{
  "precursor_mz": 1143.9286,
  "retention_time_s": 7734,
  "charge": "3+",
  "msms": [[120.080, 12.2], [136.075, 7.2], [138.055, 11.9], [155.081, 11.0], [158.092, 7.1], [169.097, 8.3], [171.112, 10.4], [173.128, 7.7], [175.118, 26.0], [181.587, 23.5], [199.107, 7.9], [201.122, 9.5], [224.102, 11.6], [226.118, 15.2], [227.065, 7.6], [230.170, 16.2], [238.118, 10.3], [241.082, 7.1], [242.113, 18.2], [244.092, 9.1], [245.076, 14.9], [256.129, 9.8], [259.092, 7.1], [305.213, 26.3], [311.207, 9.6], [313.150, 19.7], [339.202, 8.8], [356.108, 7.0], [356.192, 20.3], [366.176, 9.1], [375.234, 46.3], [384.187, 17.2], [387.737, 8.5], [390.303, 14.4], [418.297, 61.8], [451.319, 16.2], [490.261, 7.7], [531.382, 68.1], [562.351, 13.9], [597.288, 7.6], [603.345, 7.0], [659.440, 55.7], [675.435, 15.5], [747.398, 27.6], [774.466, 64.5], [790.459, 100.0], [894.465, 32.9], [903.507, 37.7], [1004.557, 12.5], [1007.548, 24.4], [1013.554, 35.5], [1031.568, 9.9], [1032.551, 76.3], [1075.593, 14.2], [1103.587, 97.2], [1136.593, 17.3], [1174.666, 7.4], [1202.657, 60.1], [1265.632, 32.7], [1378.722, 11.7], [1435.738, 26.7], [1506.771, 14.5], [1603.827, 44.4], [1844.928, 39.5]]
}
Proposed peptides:
1. [+304.2071]-LIQDEEAVPTGGAPGSPAGLEEIFGSLDSLR	99%
Modifications: a TMTpro tag on the N-terminus | Matched intensity: 80% | Cleavages seen: 22 of 30 | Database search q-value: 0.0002 | Taxon: Mus musculus | Order not fixed by the main ion series: P9-A13, P14-S16, G25-S26, S29-L30
Ions assigned: 120.080 immonium F; 155.081 int(PG); 158.092 y1-NH3; 169.097 int(AP); 171.112 int(AV); 173.128 int(SL-CO); 175.118 y1; 199.107 int(PT); 201.122 int(SL); 224.102 int(PGS-H2O); 226.118 int(GAP); 227.065 int(DE-H2O); 238.118 int(PTG-H2O); 241.082 int(EE-H2O); 242.113 int(PGS); 244.092 int(QD); 245.076 int(DE); 256.129 int(PTG); 259.092 int(EE); 305.213 whole tag; 313.150 int(PTGG); 339.202 int(PAGL); 375.234 y3; 384.187 int(PTGGA); 390.303 a1; 418.297 b1; 490.261 y4; 531.382 b2; 597.288 int(PAGLEE); 603.345 y5; 659.440 b3; 747.398 y7; 774.466 b4; 894.465 y8; 903.507 b5; 1004.557 a6; 1007.548 y9; 1032.551 b6; 1075.593 a7; 1103.587 b7; 1136.593 y10; 1174.666 a8; 1202.657 b8; 1265.632 y11; 1378.722 y12; 1435.738 y13; 1506.771 y14; 1603.827 y15; 1844.928 y18

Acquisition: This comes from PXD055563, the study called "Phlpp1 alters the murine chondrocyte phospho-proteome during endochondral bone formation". Sample: Mus musculus. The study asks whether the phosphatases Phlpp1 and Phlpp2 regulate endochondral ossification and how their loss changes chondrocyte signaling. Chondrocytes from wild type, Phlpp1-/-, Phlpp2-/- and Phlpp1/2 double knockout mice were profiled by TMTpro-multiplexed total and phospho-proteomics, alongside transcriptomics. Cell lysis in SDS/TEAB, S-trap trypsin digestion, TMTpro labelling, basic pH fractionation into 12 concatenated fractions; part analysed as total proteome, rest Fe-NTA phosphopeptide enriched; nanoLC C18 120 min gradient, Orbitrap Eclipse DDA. The sample: material: chondrocytes; extract: total protein (unenriched); fraction: 01. Enzymatic digestion was performed using trypsin.